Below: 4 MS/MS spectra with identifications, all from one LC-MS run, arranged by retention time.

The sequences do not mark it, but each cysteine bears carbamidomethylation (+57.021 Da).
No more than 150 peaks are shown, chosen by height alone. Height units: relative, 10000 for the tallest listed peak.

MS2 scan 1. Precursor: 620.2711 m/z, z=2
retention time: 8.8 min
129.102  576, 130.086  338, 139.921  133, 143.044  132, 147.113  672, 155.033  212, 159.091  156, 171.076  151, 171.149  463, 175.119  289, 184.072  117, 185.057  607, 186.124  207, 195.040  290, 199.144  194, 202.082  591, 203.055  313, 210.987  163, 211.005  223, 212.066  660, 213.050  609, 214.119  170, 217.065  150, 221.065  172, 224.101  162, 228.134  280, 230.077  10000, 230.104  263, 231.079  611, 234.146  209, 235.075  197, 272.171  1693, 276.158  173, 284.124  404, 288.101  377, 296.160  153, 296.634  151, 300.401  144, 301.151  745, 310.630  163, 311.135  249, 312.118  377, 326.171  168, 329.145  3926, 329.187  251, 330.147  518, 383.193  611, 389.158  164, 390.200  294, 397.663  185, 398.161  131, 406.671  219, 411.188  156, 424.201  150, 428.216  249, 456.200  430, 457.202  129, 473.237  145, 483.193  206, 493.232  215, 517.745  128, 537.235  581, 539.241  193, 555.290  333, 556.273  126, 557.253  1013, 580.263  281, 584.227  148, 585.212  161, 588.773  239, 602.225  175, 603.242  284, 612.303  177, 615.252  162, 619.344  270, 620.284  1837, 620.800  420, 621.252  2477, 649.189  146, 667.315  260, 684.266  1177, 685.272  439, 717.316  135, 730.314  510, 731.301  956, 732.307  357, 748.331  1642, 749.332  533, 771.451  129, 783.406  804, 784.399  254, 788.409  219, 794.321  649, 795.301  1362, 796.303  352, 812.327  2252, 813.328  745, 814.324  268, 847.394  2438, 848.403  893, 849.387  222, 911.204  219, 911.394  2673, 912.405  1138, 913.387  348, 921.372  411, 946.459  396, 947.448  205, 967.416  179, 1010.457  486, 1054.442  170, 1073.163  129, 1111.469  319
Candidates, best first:
- DNVVQM(+15.99)M(+15.99)NEK - 99%
Labelled peaks:
129.102 → y1-H2O
130.086 → y1-NH3
147.113 → y1
171.149 → internal-VV-CO
186.124 → internal-NV-CO
199.144 → internal-VV
202.082 → a2
212.066 → b2-H2O
213.050 → b2-NH3
214.119 → internal-NV
228.134 → internal-VQ
230.077 → b2
231.079 → b2 isotope
276.158 → y2
301.151 → a3
311.135 → b3-H2O
312.118 → b3-NH3
329.145 → b3
330.147 → b3 isotope
390.200 → y3
397.663 → y6-H2O^2+
398.161 → y6-H2O^2+ isotope
406.671 → y6^2+
411.188 → b4-NH3
424.201 → y7-CH4SO^2+
428.216 → b4
456.200 → y7^2+
473.237 → y4-CH4SO
537.235 → y4
539.241 → b5-NH3
556.273 → b5
684.266 → y5
685.272 → y5 isotope
748.331 → y6-CH4SO
749.332 → y6-CH4SO isotope
794.321 → y6-H2O
795.301 → y6-NH3
796.303 → y6-NH3 isotope
812.327 → y6
813.328 → y6 isotope
847.394 → y7-CH4SO
848.403 → y7-CH4SO isotope
911.394 → y7
912.405 → y7 isotope
1010.457 → y8

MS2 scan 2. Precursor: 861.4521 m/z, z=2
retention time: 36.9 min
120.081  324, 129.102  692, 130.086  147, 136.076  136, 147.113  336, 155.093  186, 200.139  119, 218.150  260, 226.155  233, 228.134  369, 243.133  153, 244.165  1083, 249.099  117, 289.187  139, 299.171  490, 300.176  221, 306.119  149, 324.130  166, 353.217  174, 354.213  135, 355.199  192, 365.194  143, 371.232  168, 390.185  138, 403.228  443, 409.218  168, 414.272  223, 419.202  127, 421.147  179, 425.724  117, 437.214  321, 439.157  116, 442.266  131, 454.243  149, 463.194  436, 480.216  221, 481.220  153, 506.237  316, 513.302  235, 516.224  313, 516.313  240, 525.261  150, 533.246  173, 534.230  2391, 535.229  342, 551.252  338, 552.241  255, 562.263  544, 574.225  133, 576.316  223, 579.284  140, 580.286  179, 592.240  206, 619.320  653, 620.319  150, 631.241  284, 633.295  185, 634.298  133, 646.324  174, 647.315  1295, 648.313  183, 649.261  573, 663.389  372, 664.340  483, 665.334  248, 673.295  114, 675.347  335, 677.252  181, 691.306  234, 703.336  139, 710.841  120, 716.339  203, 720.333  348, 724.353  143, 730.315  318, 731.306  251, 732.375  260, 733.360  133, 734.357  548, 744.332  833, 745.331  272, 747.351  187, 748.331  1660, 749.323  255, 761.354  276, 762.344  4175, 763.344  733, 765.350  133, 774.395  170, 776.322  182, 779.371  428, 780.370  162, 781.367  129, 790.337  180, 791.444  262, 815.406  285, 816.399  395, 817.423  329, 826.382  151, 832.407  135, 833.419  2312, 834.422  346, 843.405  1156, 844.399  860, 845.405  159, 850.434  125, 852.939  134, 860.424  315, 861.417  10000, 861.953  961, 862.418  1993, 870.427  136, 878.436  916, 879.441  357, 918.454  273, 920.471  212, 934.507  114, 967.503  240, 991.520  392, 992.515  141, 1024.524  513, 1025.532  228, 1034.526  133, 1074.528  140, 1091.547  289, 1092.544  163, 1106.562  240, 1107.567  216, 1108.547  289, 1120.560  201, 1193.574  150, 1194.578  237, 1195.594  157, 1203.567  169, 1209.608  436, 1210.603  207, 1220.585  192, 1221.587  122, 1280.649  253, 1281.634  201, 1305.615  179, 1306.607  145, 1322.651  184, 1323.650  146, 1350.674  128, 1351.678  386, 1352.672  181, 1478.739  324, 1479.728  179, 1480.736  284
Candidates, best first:
- KLEAAGQGPFFGFQPK - 90%
Protein's organism: Arabidopsis thaliana
Labelled peaks:
120.081 → immonium F
129.102 → y1-H2O
130.086 → y1-NH3
147.113 → y1
226.155 → y2-H2O
244.165 → y2
353.217 → b3-H2O
354.213 → y3-H2O
355.199 → y3-NH3
371.232 → b3
414.272 → a4
442.266 → b4
513.302 → b5
576.316 → y5
852.939 → precursor-NH3^2+
967.503 → y8
1024.524 → y9
1025.532 → y9 isotope
1209.608 → y11
1210.603 → y11 isotope
1280.649 → y12
1350.674 → b13
1351.678 → y13
1352.672 → y13 isotope
1478.739 → b14
1480.736 → y14

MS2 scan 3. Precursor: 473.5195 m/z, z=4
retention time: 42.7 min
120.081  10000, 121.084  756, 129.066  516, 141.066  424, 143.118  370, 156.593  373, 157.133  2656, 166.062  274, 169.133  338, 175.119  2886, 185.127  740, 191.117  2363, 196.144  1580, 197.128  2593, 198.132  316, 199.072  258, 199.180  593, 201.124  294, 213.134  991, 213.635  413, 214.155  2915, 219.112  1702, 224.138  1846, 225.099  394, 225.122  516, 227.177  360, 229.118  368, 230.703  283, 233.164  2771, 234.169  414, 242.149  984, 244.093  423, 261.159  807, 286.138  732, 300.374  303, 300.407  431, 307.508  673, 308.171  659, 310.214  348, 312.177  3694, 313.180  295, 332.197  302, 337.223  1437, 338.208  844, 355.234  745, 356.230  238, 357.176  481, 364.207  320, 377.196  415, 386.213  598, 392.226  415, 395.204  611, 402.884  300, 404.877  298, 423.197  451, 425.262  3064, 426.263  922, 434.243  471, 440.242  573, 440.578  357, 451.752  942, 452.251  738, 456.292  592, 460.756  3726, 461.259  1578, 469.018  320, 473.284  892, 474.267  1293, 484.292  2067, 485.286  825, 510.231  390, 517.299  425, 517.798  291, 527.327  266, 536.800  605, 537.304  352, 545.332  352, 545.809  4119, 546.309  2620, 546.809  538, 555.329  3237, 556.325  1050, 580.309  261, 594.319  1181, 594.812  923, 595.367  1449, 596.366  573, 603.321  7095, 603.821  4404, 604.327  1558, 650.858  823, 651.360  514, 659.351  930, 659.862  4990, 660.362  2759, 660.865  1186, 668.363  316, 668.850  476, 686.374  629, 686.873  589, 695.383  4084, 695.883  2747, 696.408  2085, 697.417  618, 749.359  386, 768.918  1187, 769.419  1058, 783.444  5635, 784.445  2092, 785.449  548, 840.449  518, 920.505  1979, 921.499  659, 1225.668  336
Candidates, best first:
- QLLFALDGLHSTGIIHR - 99%
Labelled peaks:
120.081 → immonium F
121.084 → immonium F isotope
156.593 → y2^2+
157.133 → internal-AL-CO
175.119 → y1
185.127 → internal-AL
191.117 → internal-FA-CO
199.180 → internal-LL-CO
201.124 → internal-LD-CO
213.134 → y3^2+
213.635 → y3^2+ isotope
214.155 → a2
219.112 → internal-FA
224.138 → b2-H2O
225.099 → internal-HS
225.122 → b2-NH3
227.177 → internal-LL
229.118 → internal-LD
242.149 → b2
261.159 → y4-NH3^2+
286.138 → internal-LDG
307.508 → y8^3+
308.171 → internal-GLH
312.177 → y2
313.180 → y2 isotope
332.197 → internal-LFA
337.223 → b3-H2O
338.208 → b3-NH3
355.234 → b3
357.176 → internal-ALDG
364.207 → y10^3+
392.226 → y7^2+
395.204 → internal-GLHS
423.197 → internal-DGLH
425.262 → y3
426.263 → y3 isotope
440.242 → y12^3+
440.578 → y12^3+ isotope
451.752 → y8-H2O^2+
452.251 → y8-H2O^2+ isotope
460.756 → y8^2+
461.259 → y8^2+ isotope
469.018 → precursor-H2O^4+
484.292 → b4-H2O
517.299 → y9^2+
517.798 → y9^2+ isotope
536.800 → y10-H2O^2+
537.304 → y10-H2O^2+ isotope
545.809 → y10^2+
546.309 → y10^2+ isotope
546.809 → y10^2+ 2nd isotope
555.329 → b5-H2O
594.319 → y11-H2O^2+
594.812 → y11-NH3^2+
595.367 → y5
596.366 → y5 isotope
603.321 → y11^2+
603.821 → y11^2+ isotope
604.327 → y11^2+ 2nd isotope
650.858 → y12-H2O^2+
651.360 → y12-H2O^2+ isotope
659.862 → y12^2+
660.362 → y12^2+ isotope
660.865 → y12^2+ 2nd isotope
668.363 → b13-H2O^2+
668.850 → b13-NH3^2+
686.374 → y13-H2O^2+
686.873 → y13-H2O^2+ isotope
695.383 → y13^2+
695.883 → y13^2+ isotope
696.408 → y6
697.417 → y6 isotope
768.918 → y14^2+
769.419 → y14^2+ isotope
783.444 → y7
784.445 → y7 isotope
785.449 → y7 2nd isotope
920.505 → y8

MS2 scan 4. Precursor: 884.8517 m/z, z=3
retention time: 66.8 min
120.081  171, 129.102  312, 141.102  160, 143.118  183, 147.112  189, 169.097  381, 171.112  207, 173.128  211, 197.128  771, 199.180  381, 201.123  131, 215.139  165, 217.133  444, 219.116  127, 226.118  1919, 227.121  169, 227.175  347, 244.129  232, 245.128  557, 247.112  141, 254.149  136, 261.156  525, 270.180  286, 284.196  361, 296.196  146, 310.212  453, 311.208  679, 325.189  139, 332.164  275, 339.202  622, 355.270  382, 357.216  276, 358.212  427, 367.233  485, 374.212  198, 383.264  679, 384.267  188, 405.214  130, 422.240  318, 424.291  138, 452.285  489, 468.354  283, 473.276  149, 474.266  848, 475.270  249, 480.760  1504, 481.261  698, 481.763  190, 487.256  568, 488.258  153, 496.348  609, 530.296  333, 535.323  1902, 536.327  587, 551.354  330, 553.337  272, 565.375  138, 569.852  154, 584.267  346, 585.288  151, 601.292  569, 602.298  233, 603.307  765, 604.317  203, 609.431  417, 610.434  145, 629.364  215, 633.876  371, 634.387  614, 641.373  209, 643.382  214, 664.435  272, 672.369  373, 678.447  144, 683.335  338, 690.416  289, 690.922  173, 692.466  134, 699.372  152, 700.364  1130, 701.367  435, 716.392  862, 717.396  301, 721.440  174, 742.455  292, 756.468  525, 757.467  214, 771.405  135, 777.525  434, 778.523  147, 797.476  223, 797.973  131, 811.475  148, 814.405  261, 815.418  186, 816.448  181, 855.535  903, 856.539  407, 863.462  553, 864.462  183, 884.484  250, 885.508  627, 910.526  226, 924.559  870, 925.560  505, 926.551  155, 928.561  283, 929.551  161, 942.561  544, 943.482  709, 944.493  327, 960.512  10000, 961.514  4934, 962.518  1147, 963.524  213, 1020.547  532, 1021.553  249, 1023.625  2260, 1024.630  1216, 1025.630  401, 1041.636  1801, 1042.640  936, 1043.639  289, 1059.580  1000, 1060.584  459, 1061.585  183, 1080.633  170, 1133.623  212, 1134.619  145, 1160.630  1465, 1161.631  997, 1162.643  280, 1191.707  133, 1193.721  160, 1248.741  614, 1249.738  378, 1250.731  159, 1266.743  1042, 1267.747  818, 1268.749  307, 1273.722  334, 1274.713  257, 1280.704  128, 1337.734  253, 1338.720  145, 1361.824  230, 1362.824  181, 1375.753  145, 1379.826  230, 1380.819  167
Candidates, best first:
- LLGVLLM(+15.99)VSVPAGLLTVPFLENVNK - 99%
Protein's organism: Arabidopsis thaliana
Labelled peaks:
120.081 → immonium F
129.102 → y1-H2O
141.102 → internal-PA-CO
143.118 → internal-LG-CO
147.112 → y1
169.097 → internal-PA
171.112 → internal-LG
173.128 → internal-TV-CO
197.128 → internal-VP
199.180 → a2
201.123 → internal-TV
215.139 → internal-LT
217.133 → internal-PF-CO
219.116 → internal-M(+15.99)V-CO
226.118 → internal-PAG
227.121 → internal-PAG isotope
227.175 → b2
244.129 → y2-NH3
245.128 → internal-PF
247.112 → internal-M(+15.99)V
261.156 → y2
270.180 → internal-LGV
284.196 → b3
325.189 → internal-VPAG
339.202 → internal-PAGL
355.270 → a4
358.212 → internal-PFL
374.212 → internal-LLM(+15.99)
383.264 → b4
384.267 → b4 isotope
452.285 → internal-PAGLL
468.354 → a5
473.276 → internal-VLLM(+15.99)
474.266 → y4
475.270 → y4 isotope
480.760 → y8^2+
481.261 → y8^2+ isotope
481.763 → y8^2+ 2nd isotope
487.256 → internal-PFLE
488.258 → internal-PFLE isotope
496.348 → b5
530.296 → y9^2+
553.337 → internal-PAGLLT
601.292 → internal-PFLEN
602.298 → internal-PFLEN isotope
603.307 → y5
609.431 → b6
610.434 → b6 isotope
692.466 → b7-CH4SO
699.372 → y6-NH3
700.364 → internal-PFLENV
701.367 → internal-PFLENV isotope
716.392 → y6
717.396 → y6 isotope
756.468 → b7
757.467 → b7 isotope
855.535 → b8
856.539 → b8 isotope
863.462 → y7
864.462 → y7 isotope
924.559 → b9-H2O
925.560 → b9-H2O isotope
942.561 → b9
943.482 → y8-NH3
944.493 → y8-NH3 isotope
960.512 → y8
961.514 → y8 isotope
962.518 → y8 2nd isotope
963.524 → y8 3rd isotope
1023.625 → b10-H2O
1024.630 → b10-H2O isotope
1025.630 → b10-H2O 2nd isotope
1041.636 → b10
1042.640 → b10 isotope
1043.639 → b10 2nd isotope
1059.580 → y9
1060.584 → y9 isotope
1061.585 → y9 2nd isotope
1160.630 → y10
1161.631 → y10 isotope
1162.643 → y10 2nd isotope
1191.707 → b12-H2O
1248.741 → b13-H2O
1249.738 → b13-H2O isotope
1250.731 → b13-H2O 2nd isotope
1266.743 → b13
1267.747 → b13 isotope
1268.749 → b13 2nd isotope
1273.722 → y11
1361.824 → b14-H2O
1362.824 → b14-H2O isotope
1379.826 → b14
1380.819 → b14 isotope

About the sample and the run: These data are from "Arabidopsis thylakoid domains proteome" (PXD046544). This one is from Arabidopsis thaliana. Thylakoids from rosettes solubilised with digitonin, fractions pelleted by differential centrifugation; short SDS-PAGE, in-gel trypsin digestion; C18 nanoLC 60 min gradient, Q Exactive HF data-dependent MS/MS, iRT peptides spiked. Experimental condition: strain: Col-0; genotype: wild type; material: thylakoid stroma lamellae fraction. For digestion, trypsin was used. Fragmentation used: HCD.